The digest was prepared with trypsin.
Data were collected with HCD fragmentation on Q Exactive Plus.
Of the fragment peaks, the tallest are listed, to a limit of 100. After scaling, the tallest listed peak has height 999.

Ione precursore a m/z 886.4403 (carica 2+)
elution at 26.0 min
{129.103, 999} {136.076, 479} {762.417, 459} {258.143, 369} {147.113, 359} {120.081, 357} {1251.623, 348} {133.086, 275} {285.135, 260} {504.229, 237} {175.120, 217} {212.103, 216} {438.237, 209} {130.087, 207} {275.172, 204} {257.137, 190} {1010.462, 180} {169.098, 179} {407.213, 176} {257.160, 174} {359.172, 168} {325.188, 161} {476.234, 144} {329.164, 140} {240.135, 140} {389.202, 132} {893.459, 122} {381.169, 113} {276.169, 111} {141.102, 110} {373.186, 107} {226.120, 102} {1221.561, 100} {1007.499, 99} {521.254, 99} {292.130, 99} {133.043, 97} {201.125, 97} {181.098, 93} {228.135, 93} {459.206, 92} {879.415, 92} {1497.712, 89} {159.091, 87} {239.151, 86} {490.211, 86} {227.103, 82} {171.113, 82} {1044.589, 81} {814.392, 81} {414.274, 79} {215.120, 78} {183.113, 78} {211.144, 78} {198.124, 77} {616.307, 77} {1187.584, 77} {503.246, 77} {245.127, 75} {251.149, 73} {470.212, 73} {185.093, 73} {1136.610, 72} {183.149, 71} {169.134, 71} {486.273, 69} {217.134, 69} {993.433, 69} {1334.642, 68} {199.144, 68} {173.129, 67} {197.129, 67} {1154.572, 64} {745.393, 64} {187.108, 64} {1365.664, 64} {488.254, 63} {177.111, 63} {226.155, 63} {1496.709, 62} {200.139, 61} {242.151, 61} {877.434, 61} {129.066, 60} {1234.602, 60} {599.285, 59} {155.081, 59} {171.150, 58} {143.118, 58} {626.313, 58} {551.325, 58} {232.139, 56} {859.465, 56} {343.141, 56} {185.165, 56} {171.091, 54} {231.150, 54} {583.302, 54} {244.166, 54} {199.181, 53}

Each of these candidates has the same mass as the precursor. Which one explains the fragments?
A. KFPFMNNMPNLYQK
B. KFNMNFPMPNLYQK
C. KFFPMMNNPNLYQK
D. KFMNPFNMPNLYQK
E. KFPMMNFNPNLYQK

Candidate D. Matched b and y ions per candidate: 14 for A, 16 for B, 11 for C, 20 for D and 11 for E.

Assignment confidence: 0.99
What each peak is: 120.081 [imm. F], 129.103 [y(1)-H2O], 130.087 [y(1)-NH3], 136.076 [imm. Y], 147.113 [y(1)], 200.139 [internal NL-CO], 212.103 [internal NP], 217.134 [internal PF-CO], 228.135 [internal NL], 245.127 [internal PF], 257.160 [y(2)-H2O], 258.143 [y(2)-NH3], 275.172 [y(2)], 276.169 [b(2)], 292.130 [internal YQ], 325.188 [internal PNL], 359.172 [internal NPF], 389.202 [b(3)-H2O], 407.213 [b(3)], 438.237 [y(3)], 488.254 [internal PNLY], 490.211 [internal FMNP], 503.246 [b(4)-H2O], 504.229 [b(4)-NH3], 521.254 [b(4)], 551.325 [y(4)], 616.307 [internal PNLYQ], 626.313 [y(10)^2+], 745.393 [y(6)-NH3], 762.417 [y(6)], 877.434 [prec-H2O^2+], 879.415 [b(7)], 893.459 [y(7)], 993.433 [b(8)-NH3], 1007.499 [y(8)], 1010.462 [b(8)], 1154.572 [y(9)], 1221.561 [b(10)], 1234.602 [y(10)-NH3], 1251.623 [y(10)], 1334.642 [b(11)], 1365.664 [y(11)], 1496.709 [y(12)], 1497.712 [b(12)]